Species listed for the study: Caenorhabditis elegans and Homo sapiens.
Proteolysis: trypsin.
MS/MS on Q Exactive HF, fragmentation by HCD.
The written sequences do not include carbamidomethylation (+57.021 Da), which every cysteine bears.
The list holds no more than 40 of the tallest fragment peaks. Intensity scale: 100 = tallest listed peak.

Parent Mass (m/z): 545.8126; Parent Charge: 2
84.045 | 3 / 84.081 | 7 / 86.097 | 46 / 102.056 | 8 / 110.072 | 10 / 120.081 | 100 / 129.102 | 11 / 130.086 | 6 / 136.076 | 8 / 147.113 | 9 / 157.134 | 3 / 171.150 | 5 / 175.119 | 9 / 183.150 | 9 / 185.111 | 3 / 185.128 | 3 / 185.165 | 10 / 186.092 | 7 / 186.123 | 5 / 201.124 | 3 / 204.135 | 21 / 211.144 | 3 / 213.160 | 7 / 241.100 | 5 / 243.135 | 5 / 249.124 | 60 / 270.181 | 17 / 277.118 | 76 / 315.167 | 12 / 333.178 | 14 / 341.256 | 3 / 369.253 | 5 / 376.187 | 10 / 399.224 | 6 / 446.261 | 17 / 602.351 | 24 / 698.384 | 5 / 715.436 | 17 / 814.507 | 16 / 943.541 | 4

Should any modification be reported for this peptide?
No modifications to list.

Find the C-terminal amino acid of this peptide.
Lysine, written K.

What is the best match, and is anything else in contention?
- FEVLGVLEGK, 0.99

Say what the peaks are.
84.045 immonium E-H2O, 84.081 immonium K-NH3, 86.097 immonium L/I, 102.056 immonium E, 120.081 immonium F, 129.102 y1-H2O, 130.086 y1-NH3, 147.113 y1, 185.165 int(VL-CO), 186.123 y2-H2O, 204.135 y2, 213.160 int(VL), 243.135 int(LE), 249.124 a2, 270.181 int(VLG), 277.118 b2, 315.167 y3-H2O, 333.178 y3, 369.253 int(VLGV), 376.187 b3, 399.224 int(EVLG), 446.261 y4, 602.351 y6, 715.436 y7, 814.507 y8, 943.541 y9

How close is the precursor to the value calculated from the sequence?
Since the calculated m/z is 545.8108, the error works out to +3.3 ppm.

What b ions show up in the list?
b2 and b3.

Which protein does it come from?
ACB domain-containing protein (maa-1, Q9XTZ5, Caenorhabditis elegans), residues 109 to 118.

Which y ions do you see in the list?
y1, y2, y3, y4, y6, y7, y8 and y9.